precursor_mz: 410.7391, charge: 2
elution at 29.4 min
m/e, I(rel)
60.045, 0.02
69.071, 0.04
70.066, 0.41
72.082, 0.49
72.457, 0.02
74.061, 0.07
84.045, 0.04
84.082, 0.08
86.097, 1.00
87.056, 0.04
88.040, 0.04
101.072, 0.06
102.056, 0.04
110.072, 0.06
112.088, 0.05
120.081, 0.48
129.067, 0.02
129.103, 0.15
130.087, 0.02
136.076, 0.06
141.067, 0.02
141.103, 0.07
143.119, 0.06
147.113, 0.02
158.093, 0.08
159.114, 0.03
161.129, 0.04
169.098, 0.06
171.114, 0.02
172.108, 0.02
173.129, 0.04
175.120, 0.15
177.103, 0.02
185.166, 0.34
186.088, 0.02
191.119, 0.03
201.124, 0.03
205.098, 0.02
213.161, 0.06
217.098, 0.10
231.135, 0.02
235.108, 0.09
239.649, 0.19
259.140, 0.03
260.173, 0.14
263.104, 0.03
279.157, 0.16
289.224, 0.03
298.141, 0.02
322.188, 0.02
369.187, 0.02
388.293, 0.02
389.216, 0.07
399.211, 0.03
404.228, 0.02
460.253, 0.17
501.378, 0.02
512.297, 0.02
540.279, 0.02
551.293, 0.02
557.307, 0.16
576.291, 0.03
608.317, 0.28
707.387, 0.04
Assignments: 175.120 -> y1 +R, 404.228 -> y3 +QT, 551.293 -> y4 +F, 608.317 -> y5 +G, 707.387 -> y6 +V, 213.161 -> b2 +IV, 158.093 -> y1-17, 259.140 -> y2-17, 185.166 -> a2, 177.103 -> internal GF-28, 205.098 -> internal GF, 72.082 -> Imm-V, 74.061 -> Imm-T, 84.045 -> Imm-Q-17, 86.097 -> Imm-L/I, 101.072 -> Imm-Q, 112.088 -> Imm-R-17, 120.081 -> Imm-F
Matches: {"IVGFQTR": "99%"}
Precursor error: +4.1 ppm; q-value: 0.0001; From protein: Sulfate adenylyltransferase (sat, Q1Q354); Organism: Kuenenia stuttgartiensis; Precursor neutral mass: 819.464 Da

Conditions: Organisms in this study: Candidatus Kuenenia stuttgartensis and Candidatus Brocadia sapporoensis. The sample: material: enrichment culture biomass. The digestion used trypsin. Acquisition: HCD on Q Exactive.